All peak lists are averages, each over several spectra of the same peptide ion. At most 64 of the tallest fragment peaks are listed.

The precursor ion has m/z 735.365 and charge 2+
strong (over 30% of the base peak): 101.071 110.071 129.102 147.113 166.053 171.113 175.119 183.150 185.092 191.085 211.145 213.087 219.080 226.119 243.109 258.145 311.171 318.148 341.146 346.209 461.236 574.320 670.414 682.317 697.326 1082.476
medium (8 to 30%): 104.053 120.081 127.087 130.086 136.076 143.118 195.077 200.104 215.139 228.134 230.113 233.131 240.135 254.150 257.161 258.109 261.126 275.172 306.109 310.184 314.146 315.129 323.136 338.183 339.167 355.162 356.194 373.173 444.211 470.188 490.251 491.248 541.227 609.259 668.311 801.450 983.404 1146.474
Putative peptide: DPQEAQNIIN(deam)AQK
Assignment confidence: 0.99
Chemical formula: C61H100N18O24 | Calculated monoisotopic mass: 1468.7158 Da | From protein: UDP-galactopyranose mutase (glf, P37747) | Organism: Escherichia coli | Residues the ladder does not order: D1-P2, N7-I8
Annotation:
101.071	imm(Q)
129.102	y_1-H2O
130.086	y_1-NH3
147.113	y_1
185.092	a_2
195.077	b_2-H2O
213.087	b_2
257.161	y_2-H2O
258.145	y_2-NH3
275.172	y_2
314.146	int. AQN
315.129	int. N(deam)AQ
323.136	b_3-H2O
341.146	b_3
346.209	y_3
355.162	int. PQE
356.194	int. QNI
444.211	y_4-NH3
461.236	y_4
470.188	b_4
541.227	b_5
574.320	y_5
801.450	y_7

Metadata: Sample species: Escherichia coli. Ions fragmented via HCD.